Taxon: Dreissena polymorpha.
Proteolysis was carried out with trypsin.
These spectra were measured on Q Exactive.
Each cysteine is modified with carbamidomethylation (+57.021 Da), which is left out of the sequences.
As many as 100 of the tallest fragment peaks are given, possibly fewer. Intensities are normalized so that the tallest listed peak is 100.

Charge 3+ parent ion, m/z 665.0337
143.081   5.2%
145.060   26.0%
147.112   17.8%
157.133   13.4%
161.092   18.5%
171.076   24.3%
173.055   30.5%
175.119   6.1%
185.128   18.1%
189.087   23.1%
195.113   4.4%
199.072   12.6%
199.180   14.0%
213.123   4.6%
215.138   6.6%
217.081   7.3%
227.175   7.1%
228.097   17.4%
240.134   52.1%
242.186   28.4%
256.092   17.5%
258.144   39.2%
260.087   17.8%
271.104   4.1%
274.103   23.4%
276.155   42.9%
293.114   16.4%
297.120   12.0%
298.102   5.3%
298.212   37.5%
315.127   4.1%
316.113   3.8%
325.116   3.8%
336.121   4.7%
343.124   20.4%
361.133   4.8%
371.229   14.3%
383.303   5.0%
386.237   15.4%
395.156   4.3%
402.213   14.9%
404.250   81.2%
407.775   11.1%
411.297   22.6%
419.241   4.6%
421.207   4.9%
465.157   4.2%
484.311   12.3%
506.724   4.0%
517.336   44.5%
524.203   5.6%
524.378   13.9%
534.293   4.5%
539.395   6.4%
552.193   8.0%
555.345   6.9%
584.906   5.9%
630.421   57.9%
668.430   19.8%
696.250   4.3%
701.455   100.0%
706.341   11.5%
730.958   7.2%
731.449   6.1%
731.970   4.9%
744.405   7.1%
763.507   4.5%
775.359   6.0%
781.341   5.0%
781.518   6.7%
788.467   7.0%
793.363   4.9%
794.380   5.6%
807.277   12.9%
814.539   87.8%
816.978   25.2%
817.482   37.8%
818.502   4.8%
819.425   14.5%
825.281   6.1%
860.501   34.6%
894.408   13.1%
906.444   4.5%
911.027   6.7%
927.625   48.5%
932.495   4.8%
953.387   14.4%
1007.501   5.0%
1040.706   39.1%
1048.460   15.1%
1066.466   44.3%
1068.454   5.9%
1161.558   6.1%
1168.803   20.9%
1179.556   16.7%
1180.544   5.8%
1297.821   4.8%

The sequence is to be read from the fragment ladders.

A precursor at m/z 665.0337 with charge 3+ means a neutral mass of 1992.079 Da.

The y series goes from the C-terminus, and its starting value is water plus a proton (19.018):
y1 147.112: +128.094 = K
y2 276.155: +129.043 = E
y3 404.250: +128.095 = K
y4 517.336: +113.086 = L/I
y5 630.421: +113.085 = L/I
y6 701.455: +71.034 = A
y7 814.539: +113.084 = L/I
y8 927.625: +113.086 = L/I
y9 1040.706: +113.081 = L/I
y10 1168.803: +128.097 = K
From the final y ion to the whole peptide (MH+): 824.28 = a gap, left open

The b series is read from the N-terminus and starts from a proton (1.007):
b2 173.055: +172.048 = a gap (could be D + G, in either order)
b3 274.103: +101.048 = T
b4 361.133: +87.030 = S
b? 696.250: +335.117 = a gap, left open
b? 825.281: +129.031 = E
b? 953.387: +128.106 = K
b? 1066.466: +113.079 = L/I
b? 1179.556: +113.090 = L/I

From these steps alone: [gap 172.048]TS[gap 335.117]EKLLLALLKEK. Each L may be isoleucine.

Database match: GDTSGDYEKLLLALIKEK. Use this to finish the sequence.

172.048: GD, 172.048 by calculation
335.117: GDY, 335.112 by calculation
Whole peptide: calculated 1992.078 Da, measured 1992.079.

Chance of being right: 99%
Fragment assignments: 701.46: y6, 814.54: y7, 404.25: y3, 630.42: y5, 927.63: y8, 517.34: y4, 1066.47: b10, 276.16: y2, 258.14: y2-H2O, 1040.71: y9, 817.48: y14^2+ 13C, 298.21: LLA internal, 860.50: y15^2+, 173.06: b2, 242.19: KL internal, 145.06: a2, 816.98: y14^2+, 171.08: TS-H2O internal, 274.10: b3, 189.09: TS internal, 411.30: LLLA internal, 1168.80: y10, 343.12: b4-H2O, 161.09: TS-CO internal, 185.13: LA internal, 260.09: SGD internal, 147.11: y1, 256.09: b3-H2O, 1179.56: b11, 293.11: YE internal, 386.24: y3-H2O, 1048.46: b10-H2O, 953.39: b9, 371.23: EKL internal, 199.18: LL-CO internal, 157.13: LA-CO internal, 807.28: b8-H2O, 199.07: DT-H2O internal, 484.31: EKLL internal, 407.78: y7^2+, 217.08: DT internal, 730.96: y12^2+, 227.18: LL internal, 788.47: y13^2+, 911.03: y16^2+, 1161.56: b11-H2O, 825.28: b8, 584.91: y10^2+, 421.21: YEK internal, 361.13: b4, 1297.82: y11, 336.12: GDY internal, 534.29: YEKL internal, 696.25: b7